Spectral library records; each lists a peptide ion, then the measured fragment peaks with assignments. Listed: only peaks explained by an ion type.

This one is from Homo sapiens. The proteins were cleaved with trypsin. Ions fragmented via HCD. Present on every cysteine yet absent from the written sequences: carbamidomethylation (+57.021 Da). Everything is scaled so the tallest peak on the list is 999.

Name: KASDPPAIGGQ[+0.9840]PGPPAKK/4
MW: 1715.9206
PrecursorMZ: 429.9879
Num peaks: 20
129.102 199 y1-H2O
147.113 143 y1
228.134 88 internal-IGG
244.093 186 internal-GGQ[+0.9840]
298.655 136 b6^2
347.715 577 y7^2
384.188 170 b4-H2O
394.245 130 internal-PPAK
402.198 489 b4
443.296 113 y4
469.259 319 y10^2
499.252 502 b5
525.799 150 y11^2
540.349 328 y5
548.317 111 internal-PGPPAK
561.318 109 y12^2
597.371 201 y6
667.341 669 b7
694.424 999 y7
937.502 237 y10
Assignment confidence: 0.99